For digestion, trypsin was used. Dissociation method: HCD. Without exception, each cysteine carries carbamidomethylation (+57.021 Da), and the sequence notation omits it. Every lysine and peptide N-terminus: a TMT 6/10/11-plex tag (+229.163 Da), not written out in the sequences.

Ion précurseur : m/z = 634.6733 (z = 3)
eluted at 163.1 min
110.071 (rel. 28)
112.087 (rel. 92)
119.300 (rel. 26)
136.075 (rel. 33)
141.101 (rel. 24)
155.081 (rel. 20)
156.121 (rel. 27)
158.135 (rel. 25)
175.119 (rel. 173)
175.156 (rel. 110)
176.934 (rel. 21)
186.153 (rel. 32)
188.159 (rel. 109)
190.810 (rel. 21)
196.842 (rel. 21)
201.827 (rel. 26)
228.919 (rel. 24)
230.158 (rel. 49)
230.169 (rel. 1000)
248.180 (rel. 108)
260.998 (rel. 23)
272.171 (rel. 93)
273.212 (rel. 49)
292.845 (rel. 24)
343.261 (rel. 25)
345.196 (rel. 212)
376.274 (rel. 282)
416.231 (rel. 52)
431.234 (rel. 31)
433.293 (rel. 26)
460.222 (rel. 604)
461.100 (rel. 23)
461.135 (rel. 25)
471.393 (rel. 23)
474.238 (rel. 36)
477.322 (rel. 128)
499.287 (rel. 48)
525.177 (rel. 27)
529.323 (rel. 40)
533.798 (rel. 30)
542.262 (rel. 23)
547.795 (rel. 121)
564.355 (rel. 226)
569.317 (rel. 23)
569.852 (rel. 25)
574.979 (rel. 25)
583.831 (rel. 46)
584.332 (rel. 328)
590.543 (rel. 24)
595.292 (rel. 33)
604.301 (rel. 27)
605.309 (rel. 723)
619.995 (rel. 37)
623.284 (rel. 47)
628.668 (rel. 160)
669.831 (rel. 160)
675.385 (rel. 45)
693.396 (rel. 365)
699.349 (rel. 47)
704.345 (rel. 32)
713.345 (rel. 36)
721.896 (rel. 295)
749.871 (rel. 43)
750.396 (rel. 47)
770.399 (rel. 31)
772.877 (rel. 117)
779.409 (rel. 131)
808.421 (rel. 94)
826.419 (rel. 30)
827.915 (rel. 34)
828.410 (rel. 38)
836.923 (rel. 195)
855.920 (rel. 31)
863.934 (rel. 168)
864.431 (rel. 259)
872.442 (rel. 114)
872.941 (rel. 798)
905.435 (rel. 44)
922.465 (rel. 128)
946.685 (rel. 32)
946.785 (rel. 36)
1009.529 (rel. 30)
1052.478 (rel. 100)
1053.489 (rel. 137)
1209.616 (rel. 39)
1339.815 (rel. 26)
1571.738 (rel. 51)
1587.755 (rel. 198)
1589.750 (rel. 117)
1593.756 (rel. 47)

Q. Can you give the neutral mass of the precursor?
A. Take the m/z, subtract 1.00728, multiply what remains by 3, and you get 1900.998 Da.

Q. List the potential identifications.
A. DDYKNDESTK
Confidence: 99%
Other possibilities: n/a

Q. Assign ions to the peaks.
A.
- imm Y, 136.075
- y(2)-H2O++, 230.158
- whole tag, 230.169
- b(1)+, 345.196
- y(1)+, 376.274
- b(2)+, 460.222
- y(2)+, 477.322
- b(5)++, 547.795
- y(3)+, 564.355
- a(3)+, 595.292
- b(6)++, 605.309
- b(3)+, 623.284
- prec-H2O+++, 628.668
- b(7)++, 669.831
- y(4)-H2O+, 675.385
- y(4)+, 693.396
- b(8)-H2O++, 704.345
- b(8)++, 713.345
- y(8)++, 721.896
- int. DYKN, 750.396
- y(9)-H2O++, 770.399
- y(9)++, 779.409
- y(5)+, 808.421
- y(6)-NH3+, 905.435
- y(6)+, 922.465
- b(6)+, 1209.616

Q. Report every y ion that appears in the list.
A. y1, y2, y3, y4, y5, y6, y8 and y9.

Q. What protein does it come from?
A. TIR domain-containing protein (CHLRE_06g278186v5, A0A2K3DP27), residues 35 to 44.